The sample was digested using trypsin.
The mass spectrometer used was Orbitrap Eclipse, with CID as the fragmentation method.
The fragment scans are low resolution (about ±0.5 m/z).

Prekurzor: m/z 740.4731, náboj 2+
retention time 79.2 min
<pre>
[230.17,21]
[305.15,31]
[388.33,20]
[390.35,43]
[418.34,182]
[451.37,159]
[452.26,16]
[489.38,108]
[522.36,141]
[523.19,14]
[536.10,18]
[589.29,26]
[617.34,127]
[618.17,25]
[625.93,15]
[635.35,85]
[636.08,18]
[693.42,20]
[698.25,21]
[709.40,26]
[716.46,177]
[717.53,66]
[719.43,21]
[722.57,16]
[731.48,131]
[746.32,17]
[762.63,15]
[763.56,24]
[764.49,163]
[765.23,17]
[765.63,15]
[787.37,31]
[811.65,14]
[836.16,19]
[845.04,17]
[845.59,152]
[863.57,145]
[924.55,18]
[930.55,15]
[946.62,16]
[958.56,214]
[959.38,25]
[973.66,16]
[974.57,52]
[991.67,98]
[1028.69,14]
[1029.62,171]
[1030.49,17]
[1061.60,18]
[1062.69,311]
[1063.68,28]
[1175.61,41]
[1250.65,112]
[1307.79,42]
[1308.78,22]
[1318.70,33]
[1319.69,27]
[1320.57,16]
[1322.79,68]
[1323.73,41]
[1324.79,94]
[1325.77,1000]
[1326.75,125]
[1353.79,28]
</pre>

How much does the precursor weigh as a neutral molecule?
Computed: 1478.932 Da. Method: (m/z − 1.00728) × 2.

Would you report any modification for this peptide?
Yes, as follows: a TMTpro tag on the N-terminus and a TMTpro tag on K8.

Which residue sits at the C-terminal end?
K, lysine.

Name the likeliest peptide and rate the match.
(tmtpro)-LAQVELAK(tmtpro)
How sure: 99%

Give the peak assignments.
y1 = 451.37, y2 = 522.36, y3 = 635.35, y4 = 764.49, y5 = 863.57, y6 = 991.67, y7 = 1062.69, b1 = 418.34, b2 = 489.38, b3 = 617.34, b4 = 716.46, b6 = 958.56, b7 = 1029.62, y6-H2O = 973.66, y6-NH3 = 974.57, a1 = 390.35, a3 = 589.29, b5 or y5-H2O = 845.59, parent-H2O^2 = 731.48, y1+i = 452.26, y2+i = 523.19, b3+i = 618.17, b4+i = 717.53, b6+i = 959.38, b7+i = 1030.49, y7+i = 1063.68

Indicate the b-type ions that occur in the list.
b1, b2, b3, b4, b6 and b7.

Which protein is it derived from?
Grifin (Grifin, Q9D1U0), residues 127 to 134.